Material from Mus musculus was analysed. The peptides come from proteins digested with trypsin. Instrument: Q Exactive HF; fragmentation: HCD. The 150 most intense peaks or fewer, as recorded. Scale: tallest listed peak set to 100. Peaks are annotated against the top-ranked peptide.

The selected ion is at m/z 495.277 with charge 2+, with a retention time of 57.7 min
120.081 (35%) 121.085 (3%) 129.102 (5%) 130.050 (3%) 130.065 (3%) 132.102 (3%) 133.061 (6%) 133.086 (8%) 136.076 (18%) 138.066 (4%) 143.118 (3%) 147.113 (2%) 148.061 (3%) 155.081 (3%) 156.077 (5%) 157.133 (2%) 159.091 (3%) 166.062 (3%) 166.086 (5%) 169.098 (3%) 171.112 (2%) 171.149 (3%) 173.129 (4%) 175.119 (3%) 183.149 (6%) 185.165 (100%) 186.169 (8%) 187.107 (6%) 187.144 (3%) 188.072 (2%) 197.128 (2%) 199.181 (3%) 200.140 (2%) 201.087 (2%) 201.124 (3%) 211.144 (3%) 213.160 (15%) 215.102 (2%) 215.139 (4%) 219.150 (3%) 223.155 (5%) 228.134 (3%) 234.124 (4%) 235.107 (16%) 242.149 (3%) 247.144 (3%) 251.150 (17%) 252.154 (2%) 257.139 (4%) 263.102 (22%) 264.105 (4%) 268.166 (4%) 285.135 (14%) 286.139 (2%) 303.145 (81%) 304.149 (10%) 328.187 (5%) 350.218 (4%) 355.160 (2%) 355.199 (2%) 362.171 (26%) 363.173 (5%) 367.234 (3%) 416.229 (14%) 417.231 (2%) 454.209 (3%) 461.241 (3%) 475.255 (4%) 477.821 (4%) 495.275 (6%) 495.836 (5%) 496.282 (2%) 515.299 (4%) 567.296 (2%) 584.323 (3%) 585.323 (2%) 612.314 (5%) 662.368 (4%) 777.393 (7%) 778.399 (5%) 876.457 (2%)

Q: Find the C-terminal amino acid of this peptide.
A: Phenylalanine, written F.

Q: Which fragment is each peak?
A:
a2	185.165
y2	303.145
imm. F	120.081
VDF internal	362.171
DF internal	263.102
IH internal	251.150
DF-28 internal	235.107
b2	213.160
y3	416.229
y2-18	285.135
y2 13C	304.149
a2 13C	186.169
y6	777.393
precursor^2	495.275
VD-28 internal	187.107
y6 13C	778.399
b3	328.187
IH-28 internal	223.155
VDF internal 13C	363.173
y1	166.086
b4	475.255
y4	515.299
y5	662.368
DF internal 13C	264.105
VIH internal	350.218
imm. F 13C	121.085
FV internal	247.144
FV-28 internal	219.150
VDFV internal	461.241
VD internal	215.102
y7	876.457
y3 13C	417.231
y2-18 13C	286.139
IH internal 13C	252.154

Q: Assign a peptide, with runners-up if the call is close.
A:
  LVDFVIHF, probability 0.99

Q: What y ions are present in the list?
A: y1, y2, y3, y4, y5, y6 and y7.

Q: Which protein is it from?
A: Actin-related protein 2/3 complex subunit 4 (Arpc4, P59999), residues 131 to 138.

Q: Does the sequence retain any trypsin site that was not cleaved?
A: None present.